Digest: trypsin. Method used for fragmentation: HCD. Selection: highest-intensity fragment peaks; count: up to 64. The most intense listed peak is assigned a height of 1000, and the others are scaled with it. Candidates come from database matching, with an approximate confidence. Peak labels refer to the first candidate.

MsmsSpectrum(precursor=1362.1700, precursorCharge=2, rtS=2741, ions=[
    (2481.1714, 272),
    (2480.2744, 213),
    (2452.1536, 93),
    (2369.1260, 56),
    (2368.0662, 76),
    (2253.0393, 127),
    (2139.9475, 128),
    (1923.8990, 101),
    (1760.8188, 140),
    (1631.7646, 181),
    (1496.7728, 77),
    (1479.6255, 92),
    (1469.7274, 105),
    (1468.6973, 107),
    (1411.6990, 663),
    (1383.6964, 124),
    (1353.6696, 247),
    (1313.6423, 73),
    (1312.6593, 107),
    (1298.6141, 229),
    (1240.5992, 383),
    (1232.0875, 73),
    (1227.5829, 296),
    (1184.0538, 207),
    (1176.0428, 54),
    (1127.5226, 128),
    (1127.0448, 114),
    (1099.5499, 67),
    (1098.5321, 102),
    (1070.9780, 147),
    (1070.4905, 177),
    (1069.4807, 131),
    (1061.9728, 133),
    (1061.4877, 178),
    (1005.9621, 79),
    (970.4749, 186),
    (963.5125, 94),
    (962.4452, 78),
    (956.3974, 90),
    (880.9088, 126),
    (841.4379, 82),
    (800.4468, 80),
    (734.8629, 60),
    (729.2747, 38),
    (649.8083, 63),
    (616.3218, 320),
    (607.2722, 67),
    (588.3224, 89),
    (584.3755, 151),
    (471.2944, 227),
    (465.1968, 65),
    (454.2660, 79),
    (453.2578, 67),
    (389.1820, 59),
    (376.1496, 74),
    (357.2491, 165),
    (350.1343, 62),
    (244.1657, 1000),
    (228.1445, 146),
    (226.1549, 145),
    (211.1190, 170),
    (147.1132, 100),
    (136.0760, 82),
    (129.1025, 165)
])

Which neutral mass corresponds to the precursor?
M = (m/z − 1.00728) × 2 = 2722.325 Da.

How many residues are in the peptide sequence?
A total of 23 residues.

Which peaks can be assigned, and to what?
y_2+ 244.17 | b_12+ 1411.70 | b_21++ 1240.60 | b_5+ 616.32 | b_10+ 1227.58 | prec-NH3++ 1353.67 | b_11+ 1298.61 | y_4+ 471.29 | b_20++ 1184.05 | b_8+ 970.47 | b_14+ 1631.76 | b_18-H2O++ 1061.49 | b_18++ 1070.49 | b_2-NH3+ 211.12 | y_1-H2O+ 129.10 | y_3+ 357.25 | y_5+ 584.38 | b_2+ 228.14 | y_2-H2O+ 226.15 | b_15+ 1760.82 | b_18-NH3++ 1061.97 | y_19-NH3++ 1127.52 | b_18+ 2139.95 | b_19+ 2253.04 | b_15++ 880.91 | a_12+ 1383.70 | b_19++ 1127.04 | b_13+ 1468.70 | y_11+ 1312.66 | b_9+ 1098.53 | b_16+ 1923.90 | y_1+ 147.11 | y_8+ 963.51 | a_5+ 588.32 | b_7+ 841.44 | Y immonium 136.08 | y_7+ 800.45 | b_17++ 1005.96 | y_4-NH3+ 454.27 | b_16++ 962.45 | y_13+ 1496.77 | b_21-NH3++ 1232.09 | b_4+ 453.26 | b_11++ 649.81 | int(GYE) 350.13 | b_13++ 734.86 | int(PQY) 389.18

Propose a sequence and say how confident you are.
#1 ARPQYPQEQEAIGYEYSEINIPK, 0.99

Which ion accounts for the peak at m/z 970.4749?
The signal at m/z 970.4749 is annotated b_8+: the first 8 residues (ARPQYPQE), charge 1+.

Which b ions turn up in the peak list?
b2, b4, b5, b7, b8, b9, b10, b11, b12, b13, b14, b15, b16, b17, b18, b19, b20 and b21.